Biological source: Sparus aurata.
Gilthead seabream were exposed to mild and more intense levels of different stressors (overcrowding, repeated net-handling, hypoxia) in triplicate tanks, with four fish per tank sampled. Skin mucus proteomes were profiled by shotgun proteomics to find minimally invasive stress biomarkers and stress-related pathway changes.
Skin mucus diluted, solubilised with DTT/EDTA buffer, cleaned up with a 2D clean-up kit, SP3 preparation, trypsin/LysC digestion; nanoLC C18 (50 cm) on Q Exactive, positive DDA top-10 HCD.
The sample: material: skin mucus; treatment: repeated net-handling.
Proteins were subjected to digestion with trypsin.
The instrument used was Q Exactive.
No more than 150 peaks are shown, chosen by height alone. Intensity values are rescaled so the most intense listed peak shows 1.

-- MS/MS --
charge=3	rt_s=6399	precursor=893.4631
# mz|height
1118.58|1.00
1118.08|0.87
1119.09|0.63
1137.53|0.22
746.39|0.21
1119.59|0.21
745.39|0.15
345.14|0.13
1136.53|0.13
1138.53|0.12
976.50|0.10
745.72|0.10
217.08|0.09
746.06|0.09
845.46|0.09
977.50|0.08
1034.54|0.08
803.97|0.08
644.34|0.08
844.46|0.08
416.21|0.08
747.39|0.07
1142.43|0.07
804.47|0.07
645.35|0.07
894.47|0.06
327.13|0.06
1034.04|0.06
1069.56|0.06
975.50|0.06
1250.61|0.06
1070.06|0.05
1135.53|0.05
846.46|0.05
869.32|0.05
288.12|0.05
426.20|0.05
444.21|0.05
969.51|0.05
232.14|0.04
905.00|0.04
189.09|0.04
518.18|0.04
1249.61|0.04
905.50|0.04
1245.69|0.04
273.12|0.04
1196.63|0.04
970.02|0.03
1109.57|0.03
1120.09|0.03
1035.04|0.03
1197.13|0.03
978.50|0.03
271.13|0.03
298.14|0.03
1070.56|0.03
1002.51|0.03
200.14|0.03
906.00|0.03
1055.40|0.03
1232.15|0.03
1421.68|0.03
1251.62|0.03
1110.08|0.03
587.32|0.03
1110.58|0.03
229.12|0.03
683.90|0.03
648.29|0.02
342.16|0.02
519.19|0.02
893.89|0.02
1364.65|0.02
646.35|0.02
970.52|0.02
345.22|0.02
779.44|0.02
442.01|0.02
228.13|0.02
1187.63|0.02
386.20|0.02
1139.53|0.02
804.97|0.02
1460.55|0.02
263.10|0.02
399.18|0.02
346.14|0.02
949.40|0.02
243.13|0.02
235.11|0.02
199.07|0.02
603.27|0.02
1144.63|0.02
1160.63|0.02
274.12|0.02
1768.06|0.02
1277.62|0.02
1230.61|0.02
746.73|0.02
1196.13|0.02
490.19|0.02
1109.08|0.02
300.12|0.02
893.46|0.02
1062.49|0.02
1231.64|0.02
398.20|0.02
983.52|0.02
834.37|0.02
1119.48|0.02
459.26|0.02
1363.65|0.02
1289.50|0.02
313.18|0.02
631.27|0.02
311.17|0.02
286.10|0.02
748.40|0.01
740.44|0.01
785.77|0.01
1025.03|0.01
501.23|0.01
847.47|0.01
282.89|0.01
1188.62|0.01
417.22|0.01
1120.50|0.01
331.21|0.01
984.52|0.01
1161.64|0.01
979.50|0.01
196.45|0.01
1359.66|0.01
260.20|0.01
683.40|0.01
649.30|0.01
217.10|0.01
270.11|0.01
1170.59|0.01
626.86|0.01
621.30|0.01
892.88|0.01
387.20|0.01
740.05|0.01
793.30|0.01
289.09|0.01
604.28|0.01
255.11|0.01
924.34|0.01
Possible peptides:
1) SEAGVPAEESDQLLIRPLGAGQEVGR - near certain, 99%
Mods: none
Elemental formula: C113H188N34O41
Theoretical neutral mass: 2677.3671 Da
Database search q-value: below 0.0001
Measured neutral mass: 2677.367 Da
Residues the ladder does not order: S1-E2, S10-D11, Q12-L13, I15-R16, P17-E23, G25-R26
Labelled peaks: 189.09 a2 | 199.07 b2-H2O | 217.08 b2 | 228.13 AGV internal | 232.14 y2 | 270.11 b3-H2O | 288.12 b3 | 298.14 PAE internal | 327.13 b4-H2O | 331.21 y3 | 345.14 b4 | 346.14 b4 iso1 | 416.21 a5 | 417.22 a5 iso1 | 426.20 b5-H2O | 444.21 b5 | 626.86 y12^2 | 683.40 y13^2 | 803.97 y15^2 | 804.47 y15^2 iso1 | 804.97 y15^2 iso2 | 893.46 prec^3 | 905.00 y17^2 | 905.50 y17^2 iso1 | 906.00 y17^2 iso2 | 969.51 y18^2 | 970.02 y18^2 iso1 | 970.52 y18^2 iso2 | 983.52 y10 | 984.52 y10 iso1 | 1025.03 y19-H2O^2 | 1034.04 y19^2 | 1034.54 y19^2 iso1 | 1035.04 y19^2 iso2 | 1069.56 y20^2 | 1070.06 y20^2 iso1 | 1070.56 y20^2 iso2 | 1109.08 y21-H2O^2 | 1109.57 y21-NH3^2 | 1110.08 y21-NH3^2 iso1 | 1110.58 y21-NH3^2 iso2 | 1118.08 y21^2 | 1118.58 y21^2 iso1 | 1119.09 y21^2 iso2 | 1119.59 y21^2 iso3 | 1196.13 y23^2 | 1196.63 y23^2 iso1 | 1197.13 y23^2 iso2 | 1231.64 y24^2 | 1232.15 y24^2 iso1
Likely co-fragmented peptide: LDVGNFSWGSEC(cam)C(cam)TR (2+, m/z 894.38): 229.12 b2 | 869.32 y7 | 1055.40 y8 | 1142.43 y9 | 1289.50 y10